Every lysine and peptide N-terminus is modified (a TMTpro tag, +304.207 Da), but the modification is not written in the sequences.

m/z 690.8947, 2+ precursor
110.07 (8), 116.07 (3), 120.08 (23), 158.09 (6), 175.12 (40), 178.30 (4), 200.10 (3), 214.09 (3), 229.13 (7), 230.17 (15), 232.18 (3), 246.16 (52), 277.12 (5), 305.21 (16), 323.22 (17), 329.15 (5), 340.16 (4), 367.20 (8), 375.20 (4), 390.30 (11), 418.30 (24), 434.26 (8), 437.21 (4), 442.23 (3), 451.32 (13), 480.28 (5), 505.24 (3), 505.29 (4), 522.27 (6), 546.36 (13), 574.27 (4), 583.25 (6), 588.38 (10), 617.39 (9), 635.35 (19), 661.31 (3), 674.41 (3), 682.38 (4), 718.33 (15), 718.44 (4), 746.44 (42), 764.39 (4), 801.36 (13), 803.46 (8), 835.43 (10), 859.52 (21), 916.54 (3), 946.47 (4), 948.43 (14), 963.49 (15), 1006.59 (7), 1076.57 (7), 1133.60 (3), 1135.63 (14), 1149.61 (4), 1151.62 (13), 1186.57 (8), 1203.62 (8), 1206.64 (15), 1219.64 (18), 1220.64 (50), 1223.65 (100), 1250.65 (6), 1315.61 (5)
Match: LQAEIFQ(deam)AR (confident, 99%)
Mods: deamidation on Q7; Chemical formula: C56[13C]7H102N14[15N]2O18; Intensity explained: 47%; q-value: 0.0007; Source protein: Apolipoprotein E (Apoe, P08226); Position in protein: 262-270; Taxon: Mus musculus
Marked peaks:
mz,ion
175.12,y1 +R
246.16,y2 +A
375.20,y3 +Q(deam)
522.27,y4 +F
635.35,y5 +I
764.39,y6 +E
835.43,y7 +A
963.49,y8 +Q
418.30,b1 +L
546.36,b2 +Q
617.39,b3 +A
746.44,b4 +E
859.52,b5 +I
1006.59,b6 +F
1135.63,b7 +Q(deam)
158.09,y1-17
229.13,y2-17
505.24,y4-17
946.47,y8-17
390.30,a1
718.44,a4
682.38,p-17^2+
200.10,QA internal
277.12,FQ(deam) internal
329.15,QAE internal
442.23,QAEI internal
120.08,immonium F
305.21,tag ion

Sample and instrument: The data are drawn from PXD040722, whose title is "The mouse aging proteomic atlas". Derived from Mus musculus. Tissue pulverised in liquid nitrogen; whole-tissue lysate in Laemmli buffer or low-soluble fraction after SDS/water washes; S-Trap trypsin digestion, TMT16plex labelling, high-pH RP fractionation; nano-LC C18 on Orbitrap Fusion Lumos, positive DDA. The sample: strain: C57BL/6J; genotype: wild type; mixed in run: ages 6, 15, 24 and 30 months. Enzyme used for proteolysis: trypsin. Run on Orbitrap Fusion Lumos.